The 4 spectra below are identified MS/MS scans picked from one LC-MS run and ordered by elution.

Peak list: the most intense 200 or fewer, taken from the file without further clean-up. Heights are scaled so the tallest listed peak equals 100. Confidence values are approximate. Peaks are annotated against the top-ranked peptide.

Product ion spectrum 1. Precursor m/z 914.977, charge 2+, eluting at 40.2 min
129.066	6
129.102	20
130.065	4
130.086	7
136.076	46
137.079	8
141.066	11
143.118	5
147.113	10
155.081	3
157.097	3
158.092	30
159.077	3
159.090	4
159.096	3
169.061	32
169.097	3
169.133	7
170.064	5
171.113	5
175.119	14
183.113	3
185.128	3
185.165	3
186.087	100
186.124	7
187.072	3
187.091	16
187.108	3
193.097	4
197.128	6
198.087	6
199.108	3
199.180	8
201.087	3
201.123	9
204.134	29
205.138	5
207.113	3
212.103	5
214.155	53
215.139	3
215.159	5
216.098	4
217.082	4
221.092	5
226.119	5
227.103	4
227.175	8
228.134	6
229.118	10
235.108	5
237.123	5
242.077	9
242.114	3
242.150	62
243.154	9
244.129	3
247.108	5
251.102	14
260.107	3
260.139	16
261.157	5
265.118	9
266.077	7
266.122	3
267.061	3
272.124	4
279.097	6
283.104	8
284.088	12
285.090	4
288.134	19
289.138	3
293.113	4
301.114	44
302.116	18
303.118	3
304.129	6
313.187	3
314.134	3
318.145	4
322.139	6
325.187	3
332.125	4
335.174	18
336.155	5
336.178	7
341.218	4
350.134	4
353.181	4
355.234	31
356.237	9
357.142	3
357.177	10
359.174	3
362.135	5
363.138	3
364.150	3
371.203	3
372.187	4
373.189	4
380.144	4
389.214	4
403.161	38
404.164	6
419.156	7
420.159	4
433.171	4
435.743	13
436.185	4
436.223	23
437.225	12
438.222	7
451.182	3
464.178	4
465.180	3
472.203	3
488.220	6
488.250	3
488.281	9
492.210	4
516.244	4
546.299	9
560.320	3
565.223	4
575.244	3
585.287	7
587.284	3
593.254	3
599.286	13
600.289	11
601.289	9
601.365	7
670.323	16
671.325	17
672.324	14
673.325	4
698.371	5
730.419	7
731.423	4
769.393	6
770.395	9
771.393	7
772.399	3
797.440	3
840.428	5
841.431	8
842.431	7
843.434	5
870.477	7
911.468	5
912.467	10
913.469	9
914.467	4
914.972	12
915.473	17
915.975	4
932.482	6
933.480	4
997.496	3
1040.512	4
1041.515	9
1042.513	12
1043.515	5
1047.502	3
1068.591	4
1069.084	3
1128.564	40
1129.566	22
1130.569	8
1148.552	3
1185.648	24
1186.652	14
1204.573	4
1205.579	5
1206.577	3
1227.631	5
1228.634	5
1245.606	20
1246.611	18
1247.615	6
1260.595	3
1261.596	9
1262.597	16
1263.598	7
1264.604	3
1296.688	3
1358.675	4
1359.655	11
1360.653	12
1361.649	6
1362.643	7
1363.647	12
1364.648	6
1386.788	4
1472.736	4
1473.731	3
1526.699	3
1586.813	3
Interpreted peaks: 147.113 y1, 261.157 y2, 389.214 y3, 488.281 y4, 601.365 y5, 1185.648 y11, 288.134 b2, 403.161 b3, 516.244 b4, 129.102 y1-H2O, 130.086 y1-NH3, 244.129 y2-NH3, 371.203 y3-H2O, 372.187 y3-NH3, 1296.688 y12-NH3, 260.139 a2, 488.250 a4, 914.972 prec++, 159.090 W immonium, 289.138 b2 iso1, 404.164 b3 iso1, 915.473 prec++ iso1, 915.975 prec++ iso2, 1186.652 y11 iso1
Best candidate: TWDLQPESSAIIVQNK [90%]
Modifications: none
Elemental formula: C81H129N21O27
Monoisotopic mass: 1827.9367 Da
Neutral mass: 1827.939 Da

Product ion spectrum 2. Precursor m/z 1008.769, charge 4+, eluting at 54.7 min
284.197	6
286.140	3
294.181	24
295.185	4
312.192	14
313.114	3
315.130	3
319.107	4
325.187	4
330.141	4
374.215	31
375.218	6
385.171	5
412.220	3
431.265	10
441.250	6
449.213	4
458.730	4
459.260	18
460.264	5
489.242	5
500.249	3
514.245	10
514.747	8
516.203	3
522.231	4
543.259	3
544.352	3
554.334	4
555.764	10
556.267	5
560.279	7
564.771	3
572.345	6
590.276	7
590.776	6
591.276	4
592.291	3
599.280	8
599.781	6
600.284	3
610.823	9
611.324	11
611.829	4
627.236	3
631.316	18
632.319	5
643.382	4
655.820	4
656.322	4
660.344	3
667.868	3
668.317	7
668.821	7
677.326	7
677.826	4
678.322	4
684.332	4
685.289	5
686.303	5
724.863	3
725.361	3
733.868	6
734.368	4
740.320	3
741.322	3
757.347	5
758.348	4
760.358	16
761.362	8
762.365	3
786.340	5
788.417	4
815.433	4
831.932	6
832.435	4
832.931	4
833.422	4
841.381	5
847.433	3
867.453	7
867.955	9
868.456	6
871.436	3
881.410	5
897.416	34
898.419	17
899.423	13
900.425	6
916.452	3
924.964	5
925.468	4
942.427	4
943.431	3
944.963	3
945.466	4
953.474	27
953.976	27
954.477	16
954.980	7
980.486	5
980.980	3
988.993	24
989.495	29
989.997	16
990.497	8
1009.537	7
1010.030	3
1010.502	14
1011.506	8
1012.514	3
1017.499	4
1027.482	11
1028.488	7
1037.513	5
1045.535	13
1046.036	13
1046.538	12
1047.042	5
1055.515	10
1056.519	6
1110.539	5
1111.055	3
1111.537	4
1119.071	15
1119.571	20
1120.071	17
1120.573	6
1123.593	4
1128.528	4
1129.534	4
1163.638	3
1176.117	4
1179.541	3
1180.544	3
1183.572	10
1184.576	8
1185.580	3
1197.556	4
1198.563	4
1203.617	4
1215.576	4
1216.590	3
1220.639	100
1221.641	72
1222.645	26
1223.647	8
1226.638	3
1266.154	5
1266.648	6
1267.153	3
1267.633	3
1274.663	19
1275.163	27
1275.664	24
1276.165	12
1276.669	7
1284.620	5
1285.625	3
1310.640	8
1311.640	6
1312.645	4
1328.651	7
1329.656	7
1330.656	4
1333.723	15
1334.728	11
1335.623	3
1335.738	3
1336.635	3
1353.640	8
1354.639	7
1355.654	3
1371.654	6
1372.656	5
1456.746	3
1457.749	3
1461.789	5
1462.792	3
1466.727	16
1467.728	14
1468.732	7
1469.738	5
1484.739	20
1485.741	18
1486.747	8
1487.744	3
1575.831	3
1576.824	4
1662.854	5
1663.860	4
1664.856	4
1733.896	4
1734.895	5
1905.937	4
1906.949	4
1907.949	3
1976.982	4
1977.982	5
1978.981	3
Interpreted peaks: 374.215 y3, 489.242 y4, 560.279 y5, 631.316 y6, 760.358 y7, 897.416 y8, 449.213 y8++, 1010.502 y9, 1123.593 y10, 1220.639 y11, 610.823 y11++, 1333.723 y12, 1461.789 y13, 1575.831 y14, 788.417 y14++, 1662.854 y15, 831.932 y15++, 1733.896 y16, 867.453 y16++, 924.964 y17++, 1905.937 y18, 953.474 y18++, 1976.982 y19, 988.993 y19++, 1045.535 y20++, 1119.071 y21++, 1274.663 y24++, 841.381 b8, 942.427 b9, 1055.515 b10, 1183.572 b11, 592.291 b11++, 1284.620 b12, 1371.654 b13, 1484.739 b14, 1203.617 y11-NH3, 916.452 y17-NH3++, 944.963 y18-NH3++, 980.486 y19-NH3++, 1266.154 y24-NH3++, 1037.513 b10-H2O, 1353.640 b13-H2O, 677.326 b13-H2O++, 1466.727 b14-H2O, 733.868 b14-H2O++, 1456.746 a14, 294.181 internal LPT-H2O, 312.192 internal LPT, 315.130 internal ADQ, 330.141 internal SNQ, 385.171 internal PTAD, 459.260 internal PTIF, 522.231 internal PTADH, 572.345 internal PTIFI, 643.382 internal PTIFIA, 295.185 internal LPT-H2O iso1, 375.218 y3 iso1, 460.264 internal PTIF iso1, 611.324 y11++ iso1, 611.829 y11++ iso2, 632.319 y6 iso1, 677.826 b13-H2O++ iso1, 678.322 b13-H2O++ iso2, 734.368 b14-H2O++ iso1, 761.362 y7 iso1, 762.365 y7 iso2, 832.435 y15++ iso1, 832.931 y15++ iso2, 867.955 y16++ iso1, 868.456 y16++ iso2, 898.419 y8 iso1, 899.423 y8 iso2, 900.425 y8 iso3, 925.468 y17++ iso1, 943.431 b9 iso1, 945.466 y18-NH3++ iso1, 953.976 y18++ iso1, 954.477 y18++ iso2, 954.980 y18++ iso3, 980.980 y19-NH3++ iso1, 989.495 y19++ iso1, 989.997 y19++ iso2, 990.497 y19++ iso3, 1011.506 y9 iso1, 1012.514 y9 iso2, 1046.036 y20++ iso1, 1046.538 y20++ iso2, 1047.042 y20++ iso3, 1056.519 b10 iso1, 1119.571 y21++ iso1, 1120.071 y21++ iso2, 1120.573 y21++ iso3, 1184.576 b11 iso1, 1185.580 b11 iso2, 1221.641 y11 iso1, 1222.645 y11 iso2, 1223.647 y11 iso3, 1266.648 y24-NH3++ iso1, 1267.153 y24-NH3++ iso2, 1275.163 y24++ iso1, 1275.664 y24++ iso2, 1276.165 y24++ iso3, 1285.625 b12 iso1, 1334.728 y12 iso1, 1335.738 y12 iso2, 1354.639 b13-H2O iso1, 1372.656 b13 iso1, 1457.749 a14 iso1, 1462.792 y13 iso1, 1467.728 b14-H2O iso1, 1468.732 b14-H2O iso2, 1469.738 b14-H2O iso3, 1485.741 b14 iso1, 1486.747 b14 iso2, 1487.744 b14 iso3, 1576.824 y14 iso1, 1663.860 y15 iso1, 1664.856 y15 iso2, 1734.895 y16 iso1, 1906.949 y18 iso1, 1907.949 y18 iso2, 1977.982 y19 iso1, 1978.981 y19 iso2
Best candidate: GVPTADHYTLQTSLPTIFIAGDASNQLPLLHEAADQAR [99%]
Modifications: none
Elemental formula: C178H279N49O58
Monoisotopic mass: 4031.0389 Da
Neutral mass: 4031.047 Da

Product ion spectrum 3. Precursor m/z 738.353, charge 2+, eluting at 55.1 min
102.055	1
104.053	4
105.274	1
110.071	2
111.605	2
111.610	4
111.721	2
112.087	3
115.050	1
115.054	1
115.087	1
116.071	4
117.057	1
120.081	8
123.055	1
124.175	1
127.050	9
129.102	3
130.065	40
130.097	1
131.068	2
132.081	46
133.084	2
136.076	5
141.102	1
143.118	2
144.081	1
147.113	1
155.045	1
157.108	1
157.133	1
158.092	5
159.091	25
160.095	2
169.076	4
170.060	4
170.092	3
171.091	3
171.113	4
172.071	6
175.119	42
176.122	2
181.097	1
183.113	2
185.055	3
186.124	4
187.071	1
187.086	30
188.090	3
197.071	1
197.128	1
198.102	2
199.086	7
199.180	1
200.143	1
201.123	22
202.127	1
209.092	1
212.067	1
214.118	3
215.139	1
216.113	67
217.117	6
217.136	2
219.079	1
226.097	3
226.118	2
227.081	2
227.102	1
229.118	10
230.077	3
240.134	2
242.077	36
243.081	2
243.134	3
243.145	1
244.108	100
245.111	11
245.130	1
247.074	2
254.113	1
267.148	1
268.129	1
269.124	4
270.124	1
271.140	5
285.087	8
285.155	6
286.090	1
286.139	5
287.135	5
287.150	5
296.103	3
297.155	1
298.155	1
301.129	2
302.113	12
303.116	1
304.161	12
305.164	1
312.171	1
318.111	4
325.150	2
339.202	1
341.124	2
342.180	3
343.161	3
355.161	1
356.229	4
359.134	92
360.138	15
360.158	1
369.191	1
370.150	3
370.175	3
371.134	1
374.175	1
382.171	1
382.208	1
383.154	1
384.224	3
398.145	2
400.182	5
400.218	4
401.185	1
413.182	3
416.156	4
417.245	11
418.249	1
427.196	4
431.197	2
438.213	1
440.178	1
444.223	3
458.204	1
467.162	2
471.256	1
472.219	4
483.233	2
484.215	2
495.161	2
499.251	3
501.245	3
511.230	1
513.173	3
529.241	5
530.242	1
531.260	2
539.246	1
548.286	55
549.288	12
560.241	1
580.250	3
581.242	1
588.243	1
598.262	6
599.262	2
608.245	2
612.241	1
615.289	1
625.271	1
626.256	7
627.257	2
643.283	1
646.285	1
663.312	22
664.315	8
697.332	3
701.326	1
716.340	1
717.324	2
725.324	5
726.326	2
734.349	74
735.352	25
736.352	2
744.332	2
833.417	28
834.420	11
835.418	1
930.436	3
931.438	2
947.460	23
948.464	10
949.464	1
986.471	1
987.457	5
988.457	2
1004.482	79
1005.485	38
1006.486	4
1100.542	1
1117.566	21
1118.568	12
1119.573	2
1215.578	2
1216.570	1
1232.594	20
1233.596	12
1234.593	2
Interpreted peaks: 175.119 y1, 304.161 y2, 417.245 y3, 548.286 y4, 663.312 y5, 734.349 y6, 833.417 y7, 947.460 y8, 1004.482 y9, 1117.566 y10, 1232.594 y11, 244.108 b2, 359.134 b3, 472.219 b4, 529.241 b5, 643.283 b6, 157.108 y1-H2O, 158.092 y1-NH3, 287.135 y2-NH3, 400.218 y3-NH3, 531.260 y4-NH3, 646.285 y5-NH3, 716.340 y6-H2O, 717.324 y6-NH3, 930.436 y8-NH3, 986.471 y9-H2O, 987.457 y9-NH3, 1100.542 y10-NH3, 701.326 y12-NH3++, 226.097 b2-H2O, 341.124 b3-H2O, 511.230 b5-H2O, 625.271 b6-H2O, 626.256 b6-NH3, 725.324 b7-NH3, 216.113 a2, 444.223 a4, 501.245 a5, 615.289 a6, 143.118 internal LG-CO, 171.113 internal LG, 172.071 internal GN, 186.124 internal NV-CO, 187.071 internal AD, 201.123 internal DL-CO, 214.118 internal NV, 215.139 internal LE-CO, 217.136 internal ML-CO, 219.079 internal DM-CO, 229.118 internal DL, 243.134 internal LE, 245.130 internal ML, 247.074 internal DM, 271.140 internal GNV, 285.155 internal LGN, 286.139 internal DLG, 302.113 internal WD, 318.111 internal ADM, 342.180 internal GNVA, 360.158 internal DML, 374.175 internal MLE, 384.224 internal LGNV, 400.182 internal DLGN, 431.197 internal ADML, 102.055 E immonium, 104.053 M immonium, 112.087 R-NH3 immonium, 159.091 W immonium, 160.095 W immonium iso1, 176.122 y1 iso1, 202.127 internal DL-CO iso1, 217.117 a2 iso1, 227.102 b2-H2O iso1, 245.111 b2 iso1, 303.116 internal WD iso1, 305.164 y2 iso1, 360.138 b3 iso1, 401.185 internal DLGN iso1, 418.249 y3 iso1, 530.242 b5 iso1, 549.288 y4 iso1, 627.257 b6-NH3 iso1, 664.315 y5 iso1, 726.326 b7-NH3 iso1, 735.352 y6 iso1, 736.352 y6 iso2, 834.420 y7 iso1, 835.418 y7 iso2, 931.438 y8-NH3 iso1, 948.464 y8 iso1, 949.464 y8 iso2, 988.457 y9-NH3 iso1, 1005.485 y9 iso1, 1006.486 y9 iso2, 1118.568 y10 iso1, 1119.573 y10 iso2, 1233.596 y11 iso1, 1234.593 y11 iso2
Best candidate: GWDLGNVADMLER [99%]
Modifications: none
Elemental formula: C63H98N18O21S
Monoisotopic mass: 1474.6875 Da
Neutral mass: 1474.691 Da

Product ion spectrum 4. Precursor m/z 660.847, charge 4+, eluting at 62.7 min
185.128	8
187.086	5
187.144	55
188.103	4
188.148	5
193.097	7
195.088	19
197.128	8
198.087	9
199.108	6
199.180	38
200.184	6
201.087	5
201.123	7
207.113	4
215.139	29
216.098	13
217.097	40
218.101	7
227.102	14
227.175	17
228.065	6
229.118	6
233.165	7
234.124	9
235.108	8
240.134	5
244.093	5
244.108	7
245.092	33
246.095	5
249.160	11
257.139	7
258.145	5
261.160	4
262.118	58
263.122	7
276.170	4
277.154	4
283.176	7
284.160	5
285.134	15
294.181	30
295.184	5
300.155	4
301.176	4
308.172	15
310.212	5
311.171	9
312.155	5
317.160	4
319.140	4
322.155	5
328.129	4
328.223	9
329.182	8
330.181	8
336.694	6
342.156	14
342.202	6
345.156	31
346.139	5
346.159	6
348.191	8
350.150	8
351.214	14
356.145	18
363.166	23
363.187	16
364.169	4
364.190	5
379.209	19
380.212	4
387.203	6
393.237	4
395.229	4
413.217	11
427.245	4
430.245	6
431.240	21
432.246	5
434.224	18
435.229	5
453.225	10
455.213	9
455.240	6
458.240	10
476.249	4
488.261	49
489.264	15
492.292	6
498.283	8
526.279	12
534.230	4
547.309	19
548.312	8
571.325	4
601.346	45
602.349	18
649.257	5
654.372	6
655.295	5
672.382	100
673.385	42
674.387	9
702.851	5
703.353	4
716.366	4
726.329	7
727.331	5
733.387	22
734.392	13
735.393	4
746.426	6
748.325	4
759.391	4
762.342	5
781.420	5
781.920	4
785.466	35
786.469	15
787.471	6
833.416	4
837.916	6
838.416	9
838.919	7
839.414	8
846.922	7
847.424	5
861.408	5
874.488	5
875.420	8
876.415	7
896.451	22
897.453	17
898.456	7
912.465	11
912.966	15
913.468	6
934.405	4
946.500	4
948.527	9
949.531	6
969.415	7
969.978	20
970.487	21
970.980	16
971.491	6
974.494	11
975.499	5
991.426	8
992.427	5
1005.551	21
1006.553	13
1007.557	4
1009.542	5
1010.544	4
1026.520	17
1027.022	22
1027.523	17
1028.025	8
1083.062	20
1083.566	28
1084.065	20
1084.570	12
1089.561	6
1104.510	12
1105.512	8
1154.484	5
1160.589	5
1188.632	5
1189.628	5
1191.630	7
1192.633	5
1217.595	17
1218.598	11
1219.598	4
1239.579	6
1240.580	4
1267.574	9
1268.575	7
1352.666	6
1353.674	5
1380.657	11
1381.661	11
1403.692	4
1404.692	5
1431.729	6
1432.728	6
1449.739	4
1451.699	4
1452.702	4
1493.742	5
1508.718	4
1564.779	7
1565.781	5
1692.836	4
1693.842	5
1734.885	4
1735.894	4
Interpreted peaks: 294.181 y2, 431.240 y3, 488.261 y4, 601.346 y5, 301.176 y5++, 672.382 y6, 336.694 y6++, 785.466 y7, 393.237 y7++, 948.527 y8, 1005.551 y9, 1191.630 y10, 781.420 y13++, 912.465 y15++, 969.978 y16++, 1026.520 y17++, 1083.062 y18++, 262.118 b2, 363.166 b3, 476.249 b4, 1449.739 b12, 1692.836 b14, 846.922 b14++, 276.170 y2-H2O, 277.154 y2-NH3, 244.108 b2-H2O, 245.092 b2-NH3, 345.156 b3-H2O, 346.139 b3-NH3, 458.240 b4-H2O, 571.325 b5-H2O, 946.500 b8-H2O, 1431.729 b12-H2O, 716.366 b12-H2O++, 837.916 b14-H2O++, 838.416 b14-NH3++, 234.124 a2, 185.128 internal IA, 187.144 internal TI-CO, 188.103 internal NT-CO, 195.088 internal GH, 197.128 internal TI-H2O, 198.087 internal NT-H2O, 199.180 internal IL-CO, 201.123 internal LD-CO, 215.139 internal TI, 216.098 internal NT, 227.175 internal IL, 229.118 internal LD, 257.139 internal HF-CO, 285.134 internal HF, 308.172 internal LGH, 310.212 internal TIL-H2O, 311.171 internal NTI-H2O, 328.223 internal TIL, 329.182 internal NTI, 342.156 internal GHF, 342.202 internal LLD, 348.191 internal YIA, 379.209 internal ALGH, 455.240 internal LGHF, 534.230 internal DFDR, 188.148 internal TI-CO iso1, 200.184 internal IL-CO iso1, 246.095 b2-NH3 iso1, 263.122 b2 iso1, 295.184 y2 iso1, 346.159 b3-H2O iso1, 364.169 b3 iso1, 380.212 internal ALGH iso1, 432.246 y3 iso1, 489.264 y4 iso1, 602.349 y5 iso1, 673.385 y6 iso1, 674.387 y6 iso2, 781.920 y13++ iso1, 786.469 y7 iso1, 787.471 y7 iso2, 838.919 b14-NH3++ iso1, 839.414 b14-NH3++ iso2, 847.424 b14++ iso1, 912.966 y15++ iso1, 913.468 y15++ iso2, 949.531 y8 iso1, 970.487 y16++ iso1, 970.980 y16++ iso2, 1006.553 y9 iso1, 1007.557 y9 iso2, 1027.022 y17++ iso1, 1027.523 y17++ iso2, 1028.025 y17++ iso3, 1083.566 y18++ iso1, 1084.065 y18++ iso2, 1084.570 y18++ iso3, 1192.633 y10 iso1, 1432.728 b12-H2O iso1, 1693.842 b14 iso1
Best candidate: FNTILLDFDRDVWGYIALGHFK [99%]
Modifications: none
Elemental formula: C127H182N30O32
Monoisotopic mass: 2639.3536 Da
Neutral mass: 2639.359 Da
Probably mixed in: GGEPEEVAEAIYWLASEK/3 at m/z 659.99, with 244.093 b3, 363.187 y3, 434.224 y4, 547.309 y5, 733.387 y6, 896.451 y7, 969.415 b10

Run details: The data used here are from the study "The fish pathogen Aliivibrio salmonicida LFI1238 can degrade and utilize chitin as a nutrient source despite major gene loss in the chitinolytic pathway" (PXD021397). The material is from Aliivibrio salmonicida LFI1238. Sample conditions: strain: LFI1238; medium: minimal medium with 1% beta-chitin as sole carbon source; time: mid-exponential phase. The proteins had been digested by trypsin. MS instrument: Q Exactive | fragmentation: HCD.